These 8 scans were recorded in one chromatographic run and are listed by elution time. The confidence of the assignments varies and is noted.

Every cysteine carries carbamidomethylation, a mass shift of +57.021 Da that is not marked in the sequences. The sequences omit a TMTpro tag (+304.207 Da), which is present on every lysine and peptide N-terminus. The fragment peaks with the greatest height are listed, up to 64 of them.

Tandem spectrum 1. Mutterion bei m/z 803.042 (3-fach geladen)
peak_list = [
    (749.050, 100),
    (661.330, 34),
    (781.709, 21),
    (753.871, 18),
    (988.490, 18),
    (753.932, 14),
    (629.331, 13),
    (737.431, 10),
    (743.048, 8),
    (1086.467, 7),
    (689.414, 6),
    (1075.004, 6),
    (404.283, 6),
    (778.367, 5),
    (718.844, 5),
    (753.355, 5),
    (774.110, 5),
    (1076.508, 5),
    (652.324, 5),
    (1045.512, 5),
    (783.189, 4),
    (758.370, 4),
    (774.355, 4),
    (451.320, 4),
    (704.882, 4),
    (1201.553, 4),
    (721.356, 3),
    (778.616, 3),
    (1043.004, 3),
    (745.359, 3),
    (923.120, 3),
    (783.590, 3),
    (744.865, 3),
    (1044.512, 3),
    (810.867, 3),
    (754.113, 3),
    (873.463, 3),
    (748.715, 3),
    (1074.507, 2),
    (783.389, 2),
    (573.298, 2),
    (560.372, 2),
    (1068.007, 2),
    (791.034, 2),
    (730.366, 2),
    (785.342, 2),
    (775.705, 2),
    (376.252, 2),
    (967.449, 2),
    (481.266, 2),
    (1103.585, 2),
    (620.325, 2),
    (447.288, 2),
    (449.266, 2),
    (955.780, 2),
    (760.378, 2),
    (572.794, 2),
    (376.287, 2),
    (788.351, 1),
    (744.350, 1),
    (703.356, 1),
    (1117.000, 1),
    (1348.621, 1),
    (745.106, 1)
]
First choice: AALEDS(ph)N(deam)GSSELQEIM(ox)RR 0.75
Peak annotations:
376.252: b1
447.288: b2
449.266: y7-CH4SO++
481.266: y7++
560.372: b3
629.331: y11-CH4SO++
652.324: y11-H2O++
661.330: y11++
689.414: b4
703.356: y5-NH3
718.844: y12++
753.355: y13-H3PO4++
781.709: precursor-CH4SO+++
810.867: y14-H3PO4++
873.463: b6-H3PO4
967.449: y17-H3PO4++
988.490: b7-H3PO4
1045.512: b8-H3PO4
1068.007: b17-H3PO4++
1086.467: b7
1117.000: b17++
1348.621: b11-H3PO4

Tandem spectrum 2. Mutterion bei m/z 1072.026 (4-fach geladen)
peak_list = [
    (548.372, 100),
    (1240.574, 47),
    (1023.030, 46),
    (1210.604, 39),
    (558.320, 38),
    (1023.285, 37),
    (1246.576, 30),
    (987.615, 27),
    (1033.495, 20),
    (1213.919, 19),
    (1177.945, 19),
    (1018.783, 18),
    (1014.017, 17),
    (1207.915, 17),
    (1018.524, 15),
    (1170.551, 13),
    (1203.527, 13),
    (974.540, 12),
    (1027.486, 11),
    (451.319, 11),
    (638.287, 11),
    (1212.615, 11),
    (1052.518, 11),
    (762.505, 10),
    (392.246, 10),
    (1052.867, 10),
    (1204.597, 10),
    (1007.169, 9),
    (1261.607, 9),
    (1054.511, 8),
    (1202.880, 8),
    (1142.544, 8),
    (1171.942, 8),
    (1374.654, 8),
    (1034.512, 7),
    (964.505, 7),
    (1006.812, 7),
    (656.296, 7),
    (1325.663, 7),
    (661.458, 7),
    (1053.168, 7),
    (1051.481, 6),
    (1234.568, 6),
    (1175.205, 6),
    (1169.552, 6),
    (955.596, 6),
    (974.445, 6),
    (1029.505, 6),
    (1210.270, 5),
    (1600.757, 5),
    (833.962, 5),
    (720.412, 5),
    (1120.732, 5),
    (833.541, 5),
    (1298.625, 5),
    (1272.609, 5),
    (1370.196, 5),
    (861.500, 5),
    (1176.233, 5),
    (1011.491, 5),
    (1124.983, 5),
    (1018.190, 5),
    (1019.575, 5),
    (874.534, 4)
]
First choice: SPS(ph)PPPDGSPAATPEIRVN(deam)HEPEPAS(ph)GASPGATIPK 0.35; or SPS(ph)PPPDGSPAATPEIRVNHEPEPASGAS(ph)PGATIPK selected as M+1 0.35; or SPS(ph)PPPDGS(ph)PAATPEIRVNHEPEPASGASPGATIPK selected as M+1 0.10; or SPS(ph)PPPDGSPAATPEIRVNHEPEPAS(ph)GASPGATIPK selected as M+1 0.05
Peak annotations for the leading candidate:
392.246: b1
451.319: y1
548.372: y2
558.320: b3-H3PO4
638.287: b3-H2O
656.296: b3
661.458: y3
720.412: y13-H3PO4++
762.505: y4
833.541: y5
964.505: b7-H3PO4
987.615: y7
1175.205: b32+++
1210.604: y33+++
1212.615: b21-H3PO4++
1246.576: b34+++
1261.607: b21++
1298.625: y35+++
1325.663: b23-H3PO4++
1370.196: y23++
1374.654: b23++
1600.757: b29-H3PO4++

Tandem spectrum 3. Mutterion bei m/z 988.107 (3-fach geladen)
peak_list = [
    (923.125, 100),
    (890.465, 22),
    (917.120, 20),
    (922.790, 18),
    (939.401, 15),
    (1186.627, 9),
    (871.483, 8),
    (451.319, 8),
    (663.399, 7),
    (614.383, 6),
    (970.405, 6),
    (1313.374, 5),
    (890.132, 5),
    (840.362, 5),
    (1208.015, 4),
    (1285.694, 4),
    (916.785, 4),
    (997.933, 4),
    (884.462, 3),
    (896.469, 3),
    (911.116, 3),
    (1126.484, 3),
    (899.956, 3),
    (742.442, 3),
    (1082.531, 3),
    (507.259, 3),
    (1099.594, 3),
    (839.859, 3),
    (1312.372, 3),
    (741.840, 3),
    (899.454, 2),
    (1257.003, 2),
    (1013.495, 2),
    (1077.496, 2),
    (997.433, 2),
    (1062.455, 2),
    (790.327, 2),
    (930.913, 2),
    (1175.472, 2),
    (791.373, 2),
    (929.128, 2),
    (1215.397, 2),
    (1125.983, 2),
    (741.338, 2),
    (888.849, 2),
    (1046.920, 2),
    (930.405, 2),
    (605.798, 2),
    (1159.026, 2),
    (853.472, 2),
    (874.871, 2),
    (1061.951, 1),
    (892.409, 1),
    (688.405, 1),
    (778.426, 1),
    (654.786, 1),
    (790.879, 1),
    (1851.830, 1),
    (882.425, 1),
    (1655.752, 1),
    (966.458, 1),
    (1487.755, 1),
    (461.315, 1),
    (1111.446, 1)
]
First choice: RTGS(ph)NIS(ph)GAS(ph)SDVSLDEQYK 0.55; or RT(ph)GSNIS(ph)GAS(ph)SDVSLDEQYK 0.30; or RTGS(ph)NIS(ph)GASS(ph)DVSLDEQYK 0.05
Positional isomers that this scan does not fully resolve.
Peak annotations for the leading candidate:
451.319: y1
461.315: b1
507.259: b6++
605.798: b9-H3PO4++
614.383: y2
654.786: b9++
688.405: b4-H3PO4
742.442: y3
790.327: b12-H3PO4++
839.859: b13-H3PO4++
840.362: b13-H3PO4++ 13C
853.472: y4-H2O
871.483: y4
888.849: b13++
997.433: b16-H3PO4++
997.933: b16-H3PO4++ 13C
1061.951: b17-H3PO4++
1062.455: b17-H3PO4++ 13C
1082.531: b7-H3PO4
1099.594: y6
1125.983: b18-H3PO4++
1126.484: b18-H3PO4++ 13C
1186.627: y7
1285.694: y8
1487.755: y10
1851.830: y14-H3PO4

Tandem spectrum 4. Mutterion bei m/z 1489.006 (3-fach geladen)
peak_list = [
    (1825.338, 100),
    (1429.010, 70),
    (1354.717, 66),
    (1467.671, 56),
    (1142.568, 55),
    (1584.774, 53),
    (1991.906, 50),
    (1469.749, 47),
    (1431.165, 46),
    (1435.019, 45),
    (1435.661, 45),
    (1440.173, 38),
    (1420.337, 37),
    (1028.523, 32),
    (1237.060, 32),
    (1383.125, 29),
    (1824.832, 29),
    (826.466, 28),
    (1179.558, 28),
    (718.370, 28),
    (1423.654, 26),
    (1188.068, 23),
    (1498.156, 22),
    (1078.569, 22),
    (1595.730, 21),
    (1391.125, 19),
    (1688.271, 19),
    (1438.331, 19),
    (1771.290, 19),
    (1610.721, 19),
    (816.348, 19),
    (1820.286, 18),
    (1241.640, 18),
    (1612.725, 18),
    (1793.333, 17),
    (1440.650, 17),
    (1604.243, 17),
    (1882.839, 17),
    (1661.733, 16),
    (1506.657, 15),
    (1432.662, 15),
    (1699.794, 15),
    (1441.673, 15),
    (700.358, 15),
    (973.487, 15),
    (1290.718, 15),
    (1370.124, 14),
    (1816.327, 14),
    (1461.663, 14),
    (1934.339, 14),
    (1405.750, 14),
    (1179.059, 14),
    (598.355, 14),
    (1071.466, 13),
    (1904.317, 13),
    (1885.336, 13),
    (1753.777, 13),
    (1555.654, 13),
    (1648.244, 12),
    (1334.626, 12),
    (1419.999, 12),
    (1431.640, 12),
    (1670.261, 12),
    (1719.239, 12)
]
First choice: QT(ph)SDSSVGVNHVSSTTSLGEDYEDDDLVNSDEVM(ox)K selected as M+1 0.45; or QTS(ph)DSSVGVNHVSSTTSLGEDYEDDDLVNSDEVM(ox)K selected as M+1 0.40
Positional isomers that this scan does not fully resolve.
Peak annotations for the leading candidate:
598.355: y2
718.370: b4-H3PO4
816.348: b4
826.466: y4
1028.523: y6
1071.466: b7-H2O
1078.569: y7-CH4SO
1142.568: y7
1179.558: b20++
1188.068: b21-H3PO4++
1237.060: b21++
1241.640: y8
1290.718: y9-CH4SO
1354.717: y9
1383.125: b23++
1405.750: y10-CH4SO
1431.640: b24-H2O++
1469.749: y10
1498.156: b25++
1506.657: b26-H3PO4++
1555.654: b26++
1584.774: y11
1595.730: b12
1612.725: b28-H3PO4++
1661.733: b28++
1688.271: y28++
1699.794: y12
1753.777: b30-NH3++
1816.327: y31-NH3++
1824.832: y31++
1825.338: y31++ 13C
1991.906: y14

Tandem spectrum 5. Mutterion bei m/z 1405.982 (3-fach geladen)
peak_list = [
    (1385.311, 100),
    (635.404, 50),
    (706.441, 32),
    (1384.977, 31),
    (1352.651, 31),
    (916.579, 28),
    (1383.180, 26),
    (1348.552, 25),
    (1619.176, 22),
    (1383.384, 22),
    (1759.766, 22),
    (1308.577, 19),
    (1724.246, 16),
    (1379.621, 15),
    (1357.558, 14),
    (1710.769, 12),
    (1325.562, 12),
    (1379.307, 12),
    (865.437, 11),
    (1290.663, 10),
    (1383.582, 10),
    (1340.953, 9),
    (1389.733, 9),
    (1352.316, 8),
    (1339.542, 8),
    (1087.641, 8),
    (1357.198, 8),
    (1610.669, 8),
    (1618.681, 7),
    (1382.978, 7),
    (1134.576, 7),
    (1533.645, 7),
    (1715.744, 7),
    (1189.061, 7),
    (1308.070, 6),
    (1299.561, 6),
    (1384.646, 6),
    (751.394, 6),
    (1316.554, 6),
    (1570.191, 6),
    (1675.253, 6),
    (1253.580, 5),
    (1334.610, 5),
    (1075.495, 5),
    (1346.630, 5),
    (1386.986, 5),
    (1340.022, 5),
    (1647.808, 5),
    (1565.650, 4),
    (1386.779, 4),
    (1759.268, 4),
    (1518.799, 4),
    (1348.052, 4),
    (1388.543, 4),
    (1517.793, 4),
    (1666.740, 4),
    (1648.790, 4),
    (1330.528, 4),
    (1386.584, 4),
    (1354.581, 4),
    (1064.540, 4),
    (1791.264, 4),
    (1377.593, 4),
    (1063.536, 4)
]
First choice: YM(ox)AENPTAGVVQEEEEDNLEYDS(ph)DGNPIAPSK 0.40; or YM(ox)AENPTAGVVQEEEEDNLEY(ph)DSDGNPIAPSK 0.10; or YM(ox)AENPT(ph)AGVVQEEEEDNLEYDSDGNPIAPSK 0.05
Positional isomers that this scan does not fully resolve.
Peak annotations for the leading candidate:
635.404: y3
706.441: y4
751.394: b4-CH4SO
865.437: b5-CH4SO
916.579: y6
1063.536: b7-CH4SO
1064.540: b7-CH4SO 13C
1075.495: y17-H3PO4++
1087.641: y8
1134.576: b8-CH4SO
1290.663: b10-CH4SO
1352.651: y10-NH3
1384.646: precursor-CH4SO+++
1389.733: b11-CH4SO
1517.793: b12-CH4SO
1518.799: b12-CH4SO 13C
1759.766: y13-NH3

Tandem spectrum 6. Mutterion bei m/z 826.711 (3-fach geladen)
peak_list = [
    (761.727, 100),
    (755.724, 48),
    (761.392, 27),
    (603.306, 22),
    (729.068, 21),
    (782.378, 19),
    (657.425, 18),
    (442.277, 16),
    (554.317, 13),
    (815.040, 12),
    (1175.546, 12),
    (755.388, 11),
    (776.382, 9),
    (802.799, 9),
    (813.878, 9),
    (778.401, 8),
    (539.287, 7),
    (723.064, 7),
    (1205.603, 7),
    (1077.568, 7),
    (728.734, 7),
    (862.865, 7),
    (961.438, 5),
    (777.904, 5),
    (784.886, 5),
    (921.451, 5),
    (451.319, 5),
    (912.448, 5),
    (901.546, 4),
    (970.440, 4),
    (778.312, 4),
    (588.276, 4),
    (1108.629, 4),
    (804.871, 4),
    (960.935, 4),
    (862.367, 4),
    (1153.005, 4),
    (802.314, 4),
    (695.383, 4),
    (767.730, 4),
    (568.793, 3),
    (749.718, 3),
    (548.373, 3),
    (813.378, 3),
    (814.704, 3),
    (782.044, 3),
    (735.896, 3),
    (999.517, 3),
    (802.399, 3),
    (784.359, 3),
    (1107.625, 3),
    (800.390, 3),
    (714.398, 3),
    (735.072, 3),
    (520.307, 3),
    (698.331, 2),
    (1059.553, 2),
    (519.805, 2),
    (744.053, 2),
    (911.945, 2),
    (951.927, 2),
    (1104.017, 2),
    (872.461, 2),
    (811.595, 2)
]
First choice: AIVS(ph)PFHS(ph)PPSTPSS(ph)PGIR 0.70; or AIVS(ph)PFHS(ph)PPST(ph)PSSPGIR 0.10; or AIVS(ph)PFHS(ph)PPSTPS(ph)SPGIR 0.10
Positional isomers that this scan does not fully resolve.
Peak annotations for the leading candidate:
442.277: y4
519.805: b7-H3PO4++
520.307: b7-H3PO4++ 13C
539.287: y11-H3PO4++
568.793: b7++
588.276: y11++
603.306: b8-H3PO4++
657.425: b4-H3PO4
695.383: y7-H3PO4
813.378: y15-H3PO4++
862.367: y15++
862.865: y15++ 13C
901.546: b6-H3PO4
999.517: b6
1077.568: y11-H3PO4
1175.546: y11
1205.603: b8-H3PO4

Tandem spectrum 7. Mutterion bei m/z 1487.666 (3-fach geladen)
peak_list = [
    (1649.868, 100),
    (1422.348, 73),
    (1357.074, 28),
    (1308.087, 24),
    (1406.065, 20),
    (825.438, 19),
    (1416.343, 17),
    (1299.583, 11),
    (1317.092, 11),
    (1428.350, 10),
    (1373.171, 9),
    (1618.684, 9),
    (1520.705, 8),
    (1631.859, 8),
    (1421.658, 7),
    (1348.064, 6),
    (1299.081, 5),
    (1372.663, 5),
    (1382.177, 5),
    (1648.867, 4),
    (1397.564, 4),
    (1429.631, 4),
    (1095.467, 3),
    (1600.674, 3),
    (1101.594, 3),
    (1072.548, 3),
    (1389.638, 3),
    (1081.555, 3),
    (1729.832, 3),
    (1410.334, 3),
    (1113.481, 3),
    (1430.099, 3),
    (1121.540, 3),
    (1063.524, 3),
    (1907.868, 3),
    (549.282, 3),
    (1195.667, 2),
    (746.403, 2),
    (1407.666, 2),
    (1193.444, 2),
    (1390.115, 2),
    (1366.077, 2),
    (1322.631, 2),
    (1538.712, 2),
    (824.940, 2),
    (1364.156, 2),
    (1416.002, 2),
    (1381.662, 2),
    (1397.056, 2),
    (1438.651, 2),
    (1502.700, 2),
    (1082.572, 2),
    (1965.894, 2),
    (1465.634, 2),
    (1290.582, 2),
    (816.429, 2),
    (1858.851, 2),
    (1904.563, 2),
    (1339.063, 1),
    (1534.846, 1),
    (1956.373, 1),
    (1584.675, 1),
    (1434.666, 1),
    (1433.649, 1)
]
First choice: EDITYRLPELDPRGS(ph)DEENLDS(ph)ETSASTESLLEER selected as M+1 0.55; or EDITYRLPELDPRGS(ph)DEENLDSETS(ph)ASTESLLEER selected as M+1 0.20; or EDITYRLPELDPRGS(ph)DEENLDSET(ph)SASTESLLEER selected as M+1 0.10
Positional isomers that this scan does not fully resolve.
Peak annotations for the leading candidate:
549.282: b2
746.403: y6
816.429: b11-H2O++
825.438: b11++
1063.524: y9
1072.548: b16-H3PO4++
1082.572: b6
1121.540: b16++
1195.667: b7
1299.081: b19-NH3++
1299.583: b19-NH3++ 13C
1322.631: y12
1357.074: y24-H3PO4++
1364.156: b20++
1372.663: b21-H3PO4++
1373.171: b21-H3PO4++ 13C
1397.056: y24-H2O++
1397.564: y24-NH3++
1406.065: y24++
1421.658: b21++
1434.666: y13-NH3
1520.705: y14-H3PO4
1534.846: b10
1600.674: y14-H2O
1618.684: y14
1631.859: b11-H2O
1649.868: b11
1956.373: y33++

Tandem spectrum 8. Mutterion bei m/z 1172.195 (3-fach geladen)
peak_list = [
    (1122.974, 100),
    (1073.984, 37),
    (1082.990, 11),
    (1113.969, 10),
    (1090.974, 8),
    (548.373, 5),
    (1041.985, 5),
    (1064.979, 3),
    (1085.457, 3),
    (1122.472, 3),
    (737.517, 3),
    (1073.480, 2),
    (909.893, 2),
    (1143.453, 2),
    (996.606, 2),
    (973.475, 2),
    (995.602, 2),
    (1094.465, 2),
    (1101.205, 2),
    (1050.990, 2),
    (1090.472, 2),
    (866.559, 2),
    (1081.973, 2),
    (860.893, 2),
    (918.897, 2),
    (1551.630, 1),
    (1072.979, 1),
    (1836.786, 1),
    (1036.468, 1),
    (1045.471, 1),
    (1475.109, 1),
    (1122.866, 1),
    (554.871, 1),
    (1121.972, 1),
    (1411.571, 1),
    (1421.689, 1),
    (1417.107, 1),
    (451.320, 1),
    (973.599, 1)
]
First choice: TASISS(ph)S(ph)PSEGTPAVGSYGCT(ph)PQSLPK 0.25; or T(ph)ASISSS(ph)PSEGTPAVGSYGCT(ph)PQSLPK 0.05; or TAS(ph)ISS(ph)SPSEGTPAVGSYGCT(ph)PQSLPK 0.05; or TASIS(ph)S(ph)SPSEGTPAVGSYGCT(ph)PQSLPK 0.05
Positional isomers that this scan does not fully resolve.
Peak annotations for the leading candidate:
451.320: y1
548.373: y2
973.475: y15++
973.599: y6
1411.571: b10
1551.630: b12-H2O
1836.786: b15

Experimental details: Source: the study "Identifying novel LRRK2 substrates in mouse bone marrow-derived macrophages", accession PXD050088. The specimen is from Mus musculus. Experimental condition: material: bone marrow-derived macrophages. For digestion, trypsin was used. Fragmentation was carried out by CID, with Orbitrap Eclipse as the instrument.